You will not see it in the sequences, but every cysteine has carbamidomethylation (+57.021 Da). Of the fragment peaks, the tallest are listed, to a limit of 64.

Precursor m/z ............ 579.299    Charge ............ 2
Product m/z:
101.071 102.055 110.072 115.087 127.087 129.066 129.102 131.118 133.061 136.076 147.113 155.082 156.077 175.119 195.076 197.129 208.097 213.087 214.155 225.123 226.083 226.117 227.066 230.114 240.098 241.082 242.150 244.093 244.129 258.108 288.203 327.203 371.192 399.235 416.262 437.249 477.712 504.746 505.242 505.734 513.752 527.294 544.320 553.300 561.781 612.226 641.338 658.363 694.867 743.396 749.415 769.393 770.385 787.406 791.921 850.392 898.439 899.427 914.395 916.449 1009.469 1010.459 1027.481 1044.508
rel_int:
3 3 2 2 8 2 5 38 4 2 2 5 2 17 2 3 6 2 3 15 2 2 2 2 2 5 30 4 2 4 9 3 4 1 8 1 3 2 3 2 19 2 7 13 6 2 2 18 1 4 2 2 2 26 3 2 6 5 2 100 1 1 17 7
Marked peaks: 175.119: y1 +R, 288.203: y2 +L, 416.262: y3 +Q, 544.320: y4 +Q, 658.363: y5 +N, 787.406: y6 +E, 916.449: y7 +E, 1044.508: y8 +Q, 242.150: b2 +LQ, 371.192: b3 +E, 399.235: y3-NH3, 527.294: y4-NH3, 641.338: y5-NH3, 769.393: y6-H2O, 770.385: y6-NH3, 898.439: y7-H2O, 899.427: y7-NH3, 1027.481: y8-NH3, 513.752: y8-H2O²⁺, 225.123: b2-NH3, 214.155: a2, 226.083: int. EN-H2O, 230.114: int. QE-CO, 240.098: int. QE-H2O, 244.093: int. EN, 258.108: int. QE, 101.071: Imm-Q, 102.055: Imm-E
Plausible peptides:
* LQEENQQLR - 99%
Modified residues: none | Monoisotopic mass: 1156.5836 Da | Share of listed intensity explained: 69% | Species: Homo sapiens | Order taken from the database: none

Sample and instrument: Source organism: Homo sapiens. Conditions of this sample: material: saliva; clinical group: healthy; fraction: 1. Digestion of the proteins employed trypsin. The method of fragmentation was HCD.